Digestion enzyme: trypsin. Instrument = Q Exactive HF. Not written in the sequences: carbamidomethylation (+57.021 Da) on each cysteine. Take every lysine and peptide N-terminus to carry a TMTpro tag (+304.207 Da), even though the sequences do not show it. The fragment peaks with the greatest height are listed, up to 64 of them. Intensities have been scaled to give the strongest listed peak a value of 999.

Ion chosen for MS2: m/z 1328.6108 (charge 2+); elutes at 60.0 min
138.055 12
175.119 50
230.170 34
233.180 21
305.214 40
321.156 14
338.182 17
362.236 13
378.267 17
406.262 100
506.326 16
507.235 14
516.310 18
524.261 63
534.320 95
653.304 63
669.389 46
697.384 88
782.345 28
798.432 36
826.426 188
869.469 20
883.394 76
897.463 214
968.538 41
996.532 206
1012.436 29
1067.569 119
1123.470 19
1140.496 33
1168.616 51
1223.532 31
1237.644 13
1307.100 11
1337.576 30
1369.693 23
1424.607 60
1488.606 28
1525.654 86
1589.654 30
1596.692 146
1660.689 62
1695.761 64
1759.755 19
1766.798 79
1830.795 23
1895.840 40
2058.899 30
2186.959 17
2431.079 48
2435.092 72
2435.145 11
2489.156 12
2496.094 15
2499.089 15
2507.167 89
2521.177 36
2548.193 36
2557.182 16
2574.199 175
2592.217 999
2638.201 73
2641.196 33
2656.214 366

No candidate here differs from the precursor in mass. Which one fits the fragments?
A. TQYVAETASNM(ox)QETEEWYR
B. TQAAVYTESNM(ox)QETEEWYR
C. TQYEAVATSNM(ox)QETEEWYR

C; TQYEAVATSNM(ox)QETEEWYR. How many b and y ions does each candidate match? 16 for A, 13 for B and 22 for C.

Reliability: 99%
Peak labels: [(175.12, "y1"), (305.21, "tag ion"), (321.16, "y2-17"), (338.18, "y2"), (378.27, "a1"), (406.26, "b1"), (506.33, "a2"), (507.24, "y3-17"), (516.31, "b2-18"), (524.26, "y3"), (534.32, "b2"), (653.30, "y4"), (669.39, "a3"), (697.38, "b3"), (782.35, "y5"), (798.43, "a4"), (826.43, "b4"), (869.47, "a5"), (883.39, "y6"), (897.46, "b5"), (968.54, "a6"), (996.53, "b6"), (1012.44, "y7"), (1067.57, "b7"), (1123.47, "y8-17"), (1140.50, "y8"), (1168.62, "b8"), (1223.53, "y9-64"), (1237.64, "b9-18"), (1337.58, "y10-64"), (1369.69, "b10"), (1424.61, "y11-64"), (1488.61, "y11"), (1525.65, "y12-64"), (1589.65, "y12"), (1596.69, "y13-64"), (1660.69, "y13"), (1695.76, "y14-64"), (1759.76, "y14"), (1766.80, "y15-64"), (1830.80, "y15"), (1895.84, "y16-64"), (2058.90, "y17-64"), (2186.96, "y18-64"), (2656.21, "prec")]